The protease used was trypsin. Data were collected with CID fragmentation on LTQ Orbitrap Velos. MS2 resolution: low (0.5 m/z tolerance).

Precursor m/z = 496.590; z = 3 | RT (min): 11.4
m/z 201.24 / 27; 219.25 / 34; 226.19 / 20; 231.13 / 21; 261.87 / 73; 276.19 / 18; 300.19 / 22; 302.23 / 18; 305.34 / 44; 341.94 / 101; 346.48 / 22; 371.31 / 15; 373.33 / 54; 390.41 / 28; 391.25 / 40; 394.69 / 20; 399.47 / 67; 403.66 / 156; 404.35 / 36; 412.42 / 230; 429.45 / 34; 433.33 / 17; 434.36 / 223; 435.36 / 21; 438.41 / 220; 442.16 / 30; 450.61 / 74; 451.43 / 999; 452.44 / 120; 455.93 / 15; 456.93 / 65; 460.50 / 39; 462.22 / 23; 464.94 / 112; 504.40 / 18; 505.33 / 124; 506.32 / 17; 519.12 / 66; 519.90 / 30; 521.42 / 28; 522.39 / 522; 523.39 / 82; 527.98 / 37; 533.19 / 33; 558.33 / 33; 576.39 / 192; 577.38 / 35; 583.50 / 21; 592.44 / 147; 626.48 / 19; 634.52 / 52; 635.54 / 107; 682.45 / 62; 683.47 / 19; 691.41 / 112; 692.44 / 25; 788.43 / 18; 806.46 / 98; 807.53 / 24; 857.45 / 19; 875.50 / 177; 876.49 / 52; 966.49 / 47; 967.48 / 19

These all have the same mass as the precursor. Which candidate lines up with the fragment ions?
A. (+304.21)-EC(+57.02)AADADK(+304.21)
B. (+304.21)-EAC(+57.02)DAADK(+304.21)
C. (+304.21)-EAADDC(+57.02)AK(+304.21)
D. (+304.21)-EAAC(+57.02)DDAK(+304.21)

C; (+304.21)-EAADDC(+57.02)AK(+304.21).

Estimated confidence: confident
Matched peaks: y_1^2+ 226.19, y_2^2+ 261.87, y_3^2+ 341.94, y_4^2+ 399.47, b_5^2+ 403.66, b_1 or y_1-NH3 434.36, y_1 451.43, y_1 iso1 452.44, y_5^2+ 456.93, b_2 505.33, b_2 iso1 506.32, y_2 522.39, y_2 iso1 523.39, y_7^2+ 527.98, b_3-H2O 558.33, b_3 576.39, b_3 iso1 577.38, y_3 682.45, y_3 iso1 683.47, b_4 691.41, b_4 iso1 692.44, b_5 806.46, b_5 iso1 807.53, b_6 966.49, b_6 iso1 967.48